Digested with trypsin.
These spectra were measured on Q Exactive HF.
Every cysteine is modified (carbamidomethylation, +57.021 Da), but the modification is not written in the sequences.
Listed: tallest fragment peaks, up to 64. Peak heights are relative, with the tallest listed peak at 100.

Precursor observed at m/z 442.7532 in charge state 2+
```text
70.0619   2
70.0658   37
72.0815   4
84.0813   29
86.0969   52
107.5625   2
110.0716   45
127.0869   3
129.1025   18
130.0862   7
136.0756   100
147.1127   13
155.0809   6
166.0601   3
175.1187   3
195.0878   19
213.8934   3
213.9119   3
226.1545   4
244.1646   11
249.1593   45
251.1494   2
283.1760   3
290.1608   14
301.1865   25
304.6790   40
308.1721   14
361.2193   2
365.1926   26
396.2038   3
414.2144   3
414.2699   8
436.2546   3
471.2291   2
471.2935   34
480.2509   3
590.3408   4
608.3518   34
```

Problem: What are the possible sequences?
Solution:
#1 YIHGIGPK (confidence 0.99)

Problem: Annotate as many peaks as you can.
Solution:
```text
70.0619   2 ?
70.0658   37 imm P
72.0815   4 ?
84.0813   29 imm K-NH3
86.0969   52 imm L/I
107.5625   2 ?
110.0716   45 imm H
127.0869   3 internal GP-CO
129.1025   18 y1-H2O
130.0862   7 y1-NH3
136.0756   100 imm Y
147.1127   13 y1
155.0809   6 internal GP
166.0601   3 ?
175.1187   3 ?
195.0878   19 internal HG
213.8934   3 ?
213.9119   3 ?
226.1545   4 y2-H2O
244.1646   11 y2
249.1593   45 a2
251.1494   2 internal IH
283.1760   3 y3-H2O
290.1608   14 ?
301.1865   25 y3
304.6790   40 y6^2+
308.1721   14 internal IHG
361.2193   2 y7^2+
365.1926   26 internal HGIG
396.2038   3 b3-H2O
414.2144   3 b3
414.2699   8 y4
436.2546   3 ?
471.2291   2 b4
471.2935   34 y5
480.2509   3 ?
590.3408   4 ?
608.3518   34 y6
```

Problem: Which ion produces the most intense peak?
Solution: Ion: imm Y. m/z: 136.0756. Corresponds to the immonium ion of tyrosine.

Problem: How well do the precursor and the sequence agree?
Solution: Using the theoretical m/z of 442.7531, one obtains an error of +0.3 ppm.

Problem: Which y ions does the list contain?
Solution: y1, y2, y3, y4, y5, y6 and y7.

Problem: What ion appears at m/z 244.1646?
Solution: Identity of m/z 244.1646: y2 - the last 2 residues (PK), charge 1+.